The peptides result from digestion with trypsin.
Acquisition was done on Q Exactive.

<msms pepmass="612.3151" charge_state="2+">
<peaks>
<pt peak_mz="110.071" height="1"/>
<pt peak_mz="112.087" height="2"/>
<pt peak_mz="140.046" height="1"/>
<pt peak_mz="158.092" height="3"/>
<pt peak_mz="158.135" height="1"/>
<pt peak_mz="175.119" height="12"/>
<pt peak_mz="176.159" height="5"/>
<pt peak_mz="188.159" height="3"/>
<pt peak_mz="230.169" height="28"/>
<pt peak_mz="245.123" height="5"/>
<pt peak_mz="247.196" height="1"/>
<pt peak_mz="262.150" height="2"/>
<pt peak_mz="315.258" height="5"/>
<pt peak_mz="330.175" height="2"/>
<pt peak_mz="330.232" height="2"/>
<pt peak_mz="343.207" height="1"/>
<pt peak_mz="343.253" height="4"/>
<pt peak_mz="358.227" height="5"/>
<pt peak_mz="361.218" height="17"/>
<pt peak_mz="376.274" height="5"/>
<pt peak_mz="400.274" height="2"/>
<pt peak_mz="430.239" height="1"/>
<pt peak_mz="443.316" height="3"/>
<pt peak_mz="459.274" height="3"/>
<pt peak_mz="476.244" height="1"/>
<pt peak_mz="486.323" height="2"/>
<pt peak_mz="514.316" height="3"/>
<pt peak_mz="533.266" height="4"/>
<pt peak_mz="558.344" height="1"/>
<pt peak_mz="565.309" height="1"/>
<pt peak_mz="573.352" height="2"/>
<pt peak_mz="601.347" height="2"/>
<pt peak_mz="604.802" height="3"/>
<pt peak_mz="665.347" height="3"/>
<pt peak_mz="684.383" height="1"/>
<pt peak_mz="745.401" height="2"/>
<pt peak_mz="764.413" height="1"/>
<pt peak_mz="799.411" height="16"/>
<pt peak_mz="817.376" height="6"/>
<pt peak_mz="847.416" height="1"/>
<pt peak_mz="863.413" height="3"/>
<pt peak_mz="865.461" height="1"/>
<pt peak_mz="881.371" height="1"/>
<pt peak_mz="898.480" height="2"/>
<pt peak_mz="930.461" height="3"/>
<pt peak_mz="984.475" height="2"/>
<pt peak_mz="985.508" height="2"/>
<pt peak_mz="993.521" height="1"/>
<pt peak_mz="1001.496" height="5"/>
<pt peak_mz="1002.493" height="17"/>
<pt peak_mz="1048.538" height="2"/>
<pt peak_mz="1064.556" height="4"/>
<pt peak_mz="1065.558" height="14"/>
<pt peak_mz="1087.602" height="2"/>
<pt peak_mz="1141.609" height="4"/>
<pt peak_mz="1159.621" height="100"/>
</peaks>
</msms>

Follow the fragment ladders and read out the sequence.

Precursor m/z 612.3151, charge 2+, neutral mass 1222.616 Da.

y ions read from the C-terminal end; the starting point is water plus a proton (19.018):
y1 175.119: +156.101 = R
y2 262.150: +87.031 = S
y3 361.218: +99.068 = V
y4 476.244: +115.026 = D
y(n) 881.371: +405.127 = an unassigned stretch
The whole peptide (MH+) lies 342.25 above the last y ion, matching L/I with the terminal +229.16

We read the b series from the N-terminus, starting from a proton (1.007):
b1 343.253: +342.246 = L/I with the terminal +229.16
b2 400.274: +57.021 = G
b3 514.316: +114.042 = N
b4 601.347: +87.031 = S
b6 863.413: +262.066 = tentatively D + M(+15.99), or M + M, order unknown
Spacing between the final b ion and MH+ minus water: 342.20 = tentatively R + W, order unknown

Given the precursor mass, the b ion at 601.347 and the y ion at 476.244 break bonds that are 147.04 apart: M(+15.99)

The match is the peptide (+229.16)-IGNSM(+15.99)DVSR. Its calculated mass is 1222.618 Da. The masses do not tell L from I, so that choice is not read from the ladders.

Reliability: 0.99
Fragment ions:
230.169: cleaved tag
361.218: y3
799.411: b6-CH4SO
175.119: y1
817.376: y8-CH4SO
315.258: a1
245.123: y2-NH3
343.253: b1
863.413: b6
514.316: b3
158.092: y1-NH3
898.480: b7-CH4SO
573.352: a4
601.347: b4
112.087: imm(R-NH3)
400.274: b2
985.508: b8-CH4SO
262.150: y2
486.323: a3
476.244: y4
881.371: y8
684.383: b5-CH4SO
343.207: y3-H2O